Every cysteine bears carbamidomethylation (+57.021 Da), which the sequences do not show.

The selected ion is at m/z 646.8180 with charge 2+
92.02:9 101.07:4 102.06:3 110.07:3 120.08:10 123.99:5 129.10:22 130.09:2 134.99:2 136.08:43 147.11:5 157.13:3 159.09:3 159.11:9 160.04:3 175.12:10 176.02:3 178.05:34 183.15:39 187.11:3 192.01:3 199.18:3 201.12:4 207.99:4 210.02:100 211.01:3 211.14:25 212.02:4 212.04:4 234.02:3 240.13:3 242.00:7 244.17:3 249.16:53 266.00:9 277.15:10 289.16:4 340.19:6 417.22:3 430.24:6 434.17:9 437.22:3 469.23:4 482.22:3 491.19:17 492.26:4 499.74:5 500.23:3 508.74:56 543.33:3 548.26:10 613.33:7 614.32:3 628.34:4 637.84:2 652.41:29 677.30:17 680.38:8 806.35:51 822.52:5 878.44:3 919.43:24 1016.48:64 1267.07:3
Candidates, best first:
1. YIPLEEMQNR, 99%
Chemical formula: C56H89N15O18S
Calculated mass: 1291.6231 Da
Mass error: -1.3 ppm
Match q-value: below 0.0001
Precursor neutral mass: 1291.621 Da
Peak identities: imm(Q) 101.07, imm(E) 102.06, imm(Y) 136.08, y1+ 175.12, internal IP-CO 183.15, internal IP 211.14, a2+ 249.16, b2+ 277.15, y2+ 289.16, internal PLE 340.19, y3+ 417.22, internal PLEE 469.23, y8-H2O++ 499.74, y8-NH3++ 500.23, y8++ 508.74, y4+ 548.26, y5+ 677.30, y6+ 806.35, y7+ 919.43, y8+ 1016.48

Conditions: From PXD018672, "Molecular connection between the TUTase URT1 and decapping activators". Taxonomy: Arabidopsis thaliana. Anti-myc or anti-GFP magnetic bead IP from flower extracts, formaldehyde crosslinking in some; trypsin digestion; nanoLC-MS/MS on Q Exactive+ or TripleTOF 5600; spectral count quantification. Protease for the digest: trypsin.